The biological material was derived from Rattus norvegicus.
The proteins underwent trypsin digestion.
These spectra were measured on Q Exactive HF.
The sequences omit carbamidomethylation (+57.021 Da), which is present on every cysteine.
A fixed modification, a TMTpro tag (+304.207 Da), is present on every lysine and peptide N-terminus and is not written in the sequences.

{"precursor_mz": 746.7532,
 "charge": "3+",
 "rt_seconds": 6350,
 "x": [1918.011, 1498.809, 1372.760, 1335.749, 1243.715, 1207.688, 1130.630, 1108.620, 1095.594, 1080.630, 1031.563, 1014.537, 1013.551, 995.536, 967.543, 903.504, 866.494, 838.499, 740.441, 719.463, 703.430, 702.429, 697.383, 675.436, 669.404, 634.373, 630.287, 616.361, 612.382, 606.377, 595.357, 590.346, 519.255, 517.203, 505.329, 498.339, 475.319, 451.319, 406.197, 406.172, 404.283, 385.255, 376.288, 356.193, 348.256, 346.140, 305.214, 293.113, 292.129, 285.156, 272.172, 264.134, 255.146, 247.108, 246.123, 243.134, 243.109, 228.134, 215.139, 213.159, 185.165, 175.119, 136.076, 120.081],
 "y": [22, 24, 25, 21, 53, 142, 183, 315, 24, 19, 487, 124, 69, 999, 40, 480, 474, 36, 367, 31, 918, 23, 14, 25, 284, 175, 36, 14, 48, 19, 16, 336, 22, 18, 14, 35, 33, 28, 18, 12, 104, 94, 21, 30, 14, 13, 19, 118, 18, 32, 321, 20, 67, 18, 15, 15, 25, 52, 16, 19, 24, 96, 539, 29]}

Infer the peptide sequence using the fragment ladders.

The precursor at m/z 746.7532, charge 3+, has a neutral mass of 2237.238 Da.

In the y series, reading runs from the C-terminus and begins at water plus a proton (19.018):
y1 175.119: +156.101 = R
y2 272.172: +97.053 = P
y3 385.255: +113.083 = L/I
y4 498.339: +113.084 = L/I
y5 612.382: +114.043 = N
y6 669.404: +57.022 = G
y7 740.441: +71.037 = A
y8 903.504: +163.063 = Y
y9 1031.563: +128.059 = Q
y10 1130.630: +99.067 = V
y11 1243.715: +113.085 = L/I
y12 1372.760: +129.045 = E
Intact peptide (MH+) less the final y ion: 865.49 = a gap that this step does not resolve

The b series goes from the N-terminus, and its starting value is a proton (1.007):
b1 404.283: +403.276 = V with the terminal +304.21
b2 475.319: +71.036 = A
b3 590.346: +115.027 = D
b4 703.430: +113.084 = L/I
b5 866.494: +163.064 = Y
b6 995.536: +129.042 = E
b7 1108.620: +113.084 = L/I
b8 1207.688: +99.068 = V
b9 1335.749: +128.061 = Q
b10 1498.809: +163.060 = Y

Sequence matched: VADLYELVQYAGNIIPR (theoretical mass 2237.238 Da). Note that the steps do not separate L from I.

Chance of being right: 99%
Interpreted peaks: [(175.119, "y1+ +R"), (272.172, "y2+ +P"), (385.255, "y3+ +I"), (498.339, "y4+ +I"), (612.382, "y5+ +N"), (669.404, "y6+ +G"), (740.441, "y7+ +A"), (903.504, "y8+ +Y"), (1031.563, "y9+ +Q"), (1130.630, "y10+ +V"), (1243.715, "y11+ +L"), (1372.760, "y12+ +E"), (404.283, "b1+ +V"), (475.319, "b2+ +A"), (590.346, "b3+ +D"), (703.430, "b4+ +L"), (866.494, "b5+ +Y"), (995.536, "b6+ +E"), (1108.620, "b7+ +L"), (1207.688, "b8+ +V"), (1335.749, "b9+ +Q"), (1498.809, "b10+ +Y"), (255.146, "y2-NH3+"), (595.357, "y5-NH3+"), (1014.537, "y9-NH3+"), (376.288, "a1+"), (675.436, "a4+"), (838.499, "a5+"), (967.543, "a6+"), (1080.630, "a7+"), (185.165, "internal LV-CO"), (213.159, "internal LV"), (215.139, "internal EL-CO"), (228.134, "internal VQ"), (243.109, "internal AGN"), (243.134, "internal EL"), (264.134, "internal QY-CO"), (285.156, "internal GNI"), (292.129, "internal QY"), (293.113, "internal YE"), (356.193, "internal AGNI"), (406.172, "internal YAGN"), (406.197, "internal LYE"), (136.076, "imm Y"), (305.214, "whole tag")]